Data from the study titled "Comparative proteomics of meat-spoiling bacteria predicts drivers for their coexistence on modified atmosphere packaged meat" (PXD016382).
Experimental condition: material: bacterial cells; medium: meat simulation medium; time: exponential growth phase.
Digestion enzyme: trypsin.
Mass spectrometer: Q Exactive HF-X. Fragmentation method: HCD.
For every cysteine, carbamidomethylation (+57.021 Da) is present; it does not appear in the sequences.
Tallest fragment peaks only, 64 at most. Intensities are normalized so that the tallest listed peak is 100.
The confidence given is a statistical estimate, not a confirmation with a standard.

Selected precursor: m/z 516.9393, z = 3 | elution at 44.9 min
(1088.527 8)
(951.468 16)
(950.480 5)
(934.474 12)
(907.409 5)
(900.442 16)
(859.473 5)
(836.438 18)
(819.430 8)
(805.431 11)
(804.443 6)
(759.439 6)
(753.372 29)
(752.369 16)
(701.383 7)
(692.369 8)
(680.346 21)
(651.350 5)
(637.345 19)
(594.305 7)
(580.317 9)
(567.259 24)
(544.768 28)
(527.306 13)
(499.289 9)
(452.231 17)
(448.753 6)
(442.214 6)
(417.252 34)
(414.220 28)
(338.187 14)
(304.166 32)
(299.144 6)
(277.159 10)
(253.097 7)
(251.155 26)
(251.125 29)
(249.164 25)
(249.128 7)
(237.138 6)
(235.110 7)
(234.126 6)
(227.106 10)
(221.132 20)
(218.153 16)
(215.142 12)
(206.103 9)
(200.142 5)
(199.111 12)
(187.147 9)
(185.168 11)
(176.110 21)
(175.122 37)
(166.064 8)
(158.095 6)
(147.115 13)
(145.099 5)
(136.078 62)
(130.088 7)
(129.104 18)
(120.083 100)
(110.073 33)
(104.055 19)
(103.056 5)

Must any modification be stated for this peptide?
Yes, the peptide has deamidation on N6.

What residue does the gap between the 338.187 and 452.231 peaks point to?
Measured gap 114.044 versus residue mass 114.043: a match to asparagine (N).

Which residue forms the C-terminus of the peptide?
R = arginine.

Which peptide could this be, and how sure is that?
FTIVHN(+0.98)GVIDNYR 0.98

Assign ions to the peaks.
- 110.073: Imm-H
- 120.083: Imm-F
- 136.078: Imm-Y
- 158.095: y1-17
- 175.122: y1
- 187.147: internal TI-28
- 215.142: internal TI
- 221.132: a2
- 237.138: internal VH
- 249.128: b2
- 253.097: internal HN(+0.98)
- 338.187: y2
- 452.231: y3
- 544.768: y9(2+)
- 567.259: y4
- 594.305: y10(2+)
- 680.346: y5
- 692.369: y12-18(2+)
- 753.372: b7-17
- 836.438: y7
- 951.468: y8
- 1088.527: y9

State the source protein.
Glutamine--fructose-6-phosphate aminotransferase [isomerizing] (glmS, A0A2X0QFP9, Brochothrix thermosphacta), residues 95 to 107.

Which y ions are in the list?
y1, y2, y3, y4, y5, y7, y8, y9 and y10.